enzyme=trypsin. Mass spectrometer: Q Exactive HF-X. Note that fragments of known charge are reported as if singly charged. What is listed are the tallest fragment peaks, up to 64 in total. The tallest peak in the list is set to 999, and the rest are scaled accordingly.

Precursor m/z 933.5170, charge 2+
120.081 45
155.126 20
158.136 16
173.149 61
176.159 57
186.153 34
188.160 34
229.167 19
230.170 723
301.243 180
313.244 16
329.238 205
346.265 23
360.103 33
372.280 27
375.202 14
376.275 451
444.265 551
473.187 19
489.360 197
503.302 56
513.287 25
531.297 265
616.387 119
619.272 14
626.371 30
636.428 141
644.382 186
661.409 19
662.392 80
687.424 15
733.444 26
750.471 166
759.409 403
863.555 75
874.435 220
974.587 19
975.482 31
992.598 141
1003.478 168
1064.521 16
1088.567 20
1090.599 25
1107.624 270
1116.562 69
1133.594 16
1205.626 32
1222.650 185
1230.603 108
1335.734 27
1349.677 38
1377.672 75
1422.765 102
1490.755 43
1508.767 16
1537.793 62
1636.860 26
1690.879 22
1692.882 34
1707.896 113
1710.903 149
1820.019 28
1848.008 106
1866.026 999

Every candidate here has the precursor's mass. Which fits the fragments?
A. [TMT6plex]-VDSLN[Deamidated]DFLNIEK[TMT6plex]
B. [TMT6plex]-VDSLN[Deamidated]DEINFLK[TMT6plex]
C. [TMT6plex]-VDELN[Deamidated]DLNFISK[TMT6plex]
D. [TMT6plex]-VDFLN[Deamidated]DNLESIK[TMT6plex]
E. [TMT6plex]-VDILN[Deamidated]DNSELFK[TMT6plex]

Candidate B.

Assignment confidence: 99%
Fragment matches: 1866.026: precursor; 230.170: tag ion; 444.265: b2; 376.275: y1; 759.409: b5; 1107.624: y7; 531.297: b3; 874.435: b6; 329.238: b1; 489.360: y2; 644.382: b4; 1222.650: y8; 301.243: a1; 1003.478: b7; 750.471: y4; 992.598: y6; 636.428: y3; 616.387: a4; 1230.603: b9; 1422.765: y10; 863.555: y5; 1377.672: b10; 1116.562: b8; 1537.793: y11; 503.302: a3; 120.081: imm F; 1490.755: b11; 1349.677: a10; 360.103: internal N[Deamidated]DE; 1205.626: y8-NH3; 975.482: a7; 626.371: b4-H2O; 1335.734: y9; 733.444: y4-NH3; 513.287: b3-H2O; 1090.599: y7-NH3; 1088.567: a8; 974.587: y6-H2O; 473.187: internal LN[Deamidated]DE; 375.202: internal INF